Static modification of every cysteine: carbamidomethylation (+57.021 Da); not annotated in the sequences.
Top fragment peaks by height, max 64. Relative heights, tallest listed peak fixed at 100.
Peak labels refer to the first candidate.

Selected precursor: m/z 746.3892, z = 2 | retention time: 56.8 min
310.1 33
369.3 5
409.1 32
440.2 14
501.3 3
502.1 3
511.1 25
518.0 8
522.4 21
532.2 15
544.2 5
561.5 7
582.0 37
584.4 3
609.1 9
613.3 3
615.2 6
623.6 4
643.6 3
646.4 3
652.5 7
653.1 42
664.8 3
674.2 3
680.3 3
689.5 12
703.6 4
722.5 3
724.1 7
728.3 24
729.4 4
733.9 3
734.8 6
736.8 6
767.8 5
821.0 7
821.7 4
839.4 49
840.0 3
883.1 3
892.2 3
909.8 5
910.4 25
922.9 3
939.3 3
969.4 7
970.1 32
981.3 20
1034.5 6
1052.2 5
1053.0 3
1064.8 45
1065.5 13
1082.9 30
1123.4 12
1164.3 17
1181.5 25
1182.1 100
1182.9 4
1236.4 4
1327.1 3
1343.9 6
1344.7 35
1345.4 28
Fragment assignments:
* 310.1 = y2
* 409.1 = y3
* 522.4 = y4
* 609.1 = y5
* 724.1 = y6
* 839.4 = y7
* 910.4 = y8
* 981.3 = y9
* 1052.2 = y10
* 1123.4 = y11
* 1236.4 = y12
* 440.2 = b5
* 511.1 = b6
* 582.0 = b7
* 653.1 = b8
* 883.1 = b10
* 970.1 = b11
* 1345.4 = b14
* 892.2 = y8-H2O
* 1034.5 = y10-H2O
* 1065.5 = b12-H2O
* 1164.3 = b13-H2O
Match: [Acetyl]-AAAIAAAADDSIVYK
Confidence in the match: 0.99
Lower-ranked matches: none found
Mods: acetylation on the N-terminus; Theoretical neutral mass: 1490.7617 Da; Observed mass: 1490.764 Da

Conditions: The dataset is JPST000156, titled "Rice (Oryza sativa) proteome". The sample analysed here came from Oryza sativa. Experimental condition: material: undifferentiated cultured cells; extract: tryptic digest; fraction: SCX flow-through. The peptides result from digestion with trypsin. Setup: LTQ Orbitrap, CID. MS2 resolution: low (0.5 m/z tolerance).